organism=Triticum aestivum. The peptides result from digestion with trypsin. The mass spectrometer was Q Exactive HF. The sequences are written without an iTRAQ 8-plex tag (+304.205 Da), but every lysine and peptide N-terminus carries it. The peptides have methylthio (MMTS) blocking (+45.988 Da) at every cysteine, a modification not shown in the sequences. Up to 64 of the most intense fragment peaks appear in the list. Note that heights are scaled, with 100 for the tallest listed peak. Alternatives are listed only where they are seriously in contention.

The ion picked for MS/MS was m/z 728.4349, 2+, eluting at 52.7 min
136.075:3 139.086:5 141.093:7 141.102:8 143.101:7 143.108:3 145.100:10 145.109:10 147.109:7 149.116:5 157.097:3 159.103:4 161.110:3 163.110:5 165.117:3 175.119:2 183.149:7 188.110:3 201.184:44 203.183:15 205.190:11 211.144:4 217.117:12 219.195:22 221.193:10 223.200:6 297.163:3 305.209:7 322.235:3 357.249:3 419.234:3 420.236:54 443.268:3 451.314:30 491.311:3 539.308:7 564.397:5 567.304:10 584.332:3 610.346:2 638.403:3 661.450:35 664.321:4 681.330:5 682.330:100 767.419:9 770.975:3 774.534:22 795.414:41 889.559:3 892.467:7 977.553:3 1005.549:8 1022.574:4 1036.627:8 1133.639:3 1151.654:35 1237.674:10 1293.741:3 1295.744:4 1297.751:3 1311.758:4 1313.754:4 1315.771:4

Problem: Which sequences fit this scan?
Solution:
1. DFDLPLK (firm)

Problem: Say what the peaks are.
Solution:
b3 682.330
b1 420.236
b4 795.414
y3 661.450
y1 451.314
y4 774.534
b2 567.304
a4 767.419
y6 1036.627
b6 1005.549
a2 539.308
b5 892.467
tag ion 305.209
internal LP-CO 183.149
y2 564.397
internal LP 211.144
b3-H2O 664.321
y5 889.559
a6 977.553